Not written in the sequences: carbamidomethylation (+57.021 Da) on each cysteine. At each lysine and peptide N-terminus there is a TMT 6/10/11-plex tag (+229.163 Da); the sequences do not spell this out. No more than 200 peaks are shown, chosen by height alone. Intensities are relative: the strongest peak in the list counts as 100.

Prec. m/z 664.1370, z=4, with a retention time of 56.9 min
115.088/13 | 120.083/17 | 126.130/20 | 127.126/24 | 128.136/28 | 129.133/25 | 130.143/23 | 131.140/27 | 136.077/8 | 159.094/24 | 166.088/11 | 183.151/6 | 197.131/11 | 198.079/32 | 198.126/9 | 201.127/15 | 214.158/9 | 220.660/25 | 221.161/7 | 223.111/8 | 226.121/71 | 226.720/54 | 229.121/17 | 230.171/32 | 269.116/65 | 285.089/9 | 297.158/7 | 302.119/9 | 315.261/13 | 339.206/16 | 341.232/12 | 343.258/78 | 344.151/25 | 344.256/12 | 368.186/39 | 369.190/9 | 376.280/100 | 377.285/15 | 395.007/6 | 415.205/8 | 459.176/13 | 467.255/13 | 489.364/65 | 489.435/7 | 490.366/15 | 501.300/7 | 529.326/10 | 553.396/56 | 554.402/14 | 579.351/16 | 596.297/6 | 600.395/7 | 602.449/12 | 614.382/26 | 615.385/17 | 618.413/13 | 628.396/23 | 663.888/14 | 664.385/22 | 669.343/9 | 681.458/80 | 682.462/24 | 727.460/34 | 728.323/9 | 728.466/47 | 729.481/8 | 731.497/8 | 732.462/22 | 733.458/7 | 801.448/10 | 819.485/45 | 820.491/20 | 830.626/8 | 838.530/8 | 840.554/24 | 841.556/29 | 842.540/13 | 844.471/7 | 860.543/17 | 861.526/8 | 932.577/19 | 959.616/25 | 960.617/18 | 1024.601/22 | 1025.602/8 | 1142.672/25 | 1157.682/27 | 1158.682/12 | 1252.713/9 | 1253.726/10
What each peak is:
376.280  y1 +K
489.364  y2 +I
618.413  y3 +E
732.462  y4 +N
819.485  y5 +S
932.577  y6 +I
1157.682  y8 +PQ
579.351  y8^2+
343.258  b1 +I
553.396  b3 +PL
681.458  b4 +Q
1024.601  b7 +IDD
1252.713  b9 +LD
600.395  y3-H2O
1253.726  y9-NH3
315.261  a1
339.206  int. PLQ
344.151  int. IDD
459.176  int. DDLD
230.171  intact tag
126.130  tag reporter
127.126  tag reporter
128.136  tag reporter
129.133  tag reporter
130.143  tag reporter
131.140  tag reporter
344.256  b1 13C
377.285  y1 13C
490.366  y2 13C
554.402  b3 13C
682.462  b4 13C
733.458  y4 13C
820.491  y5 13C
1025.602  b7 13C
1158.682  y8 13C
Putative peptide: IPLQIDDLDMIPQISNEIK (very strong, 99%)
Theoretical neutral mass: 2652.4814 Da; Mass error: +14.1 ppm; Share of listed intensity explained: 49%; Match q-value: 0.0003; Order taken from the database: P2-L3, I5-D7, L8-D9, M10-I11, P12-Q13

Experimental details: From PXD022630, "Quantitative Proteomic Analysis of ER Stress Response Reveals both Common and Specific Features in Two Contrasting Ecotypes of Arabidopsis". organism=Arabidopsis thaliana. Sample details: material: whole seedlings. Proteolysis was carried out with trypsin. The measurements used Q Exactive as the mass spectrometer and HCD for fragmentation.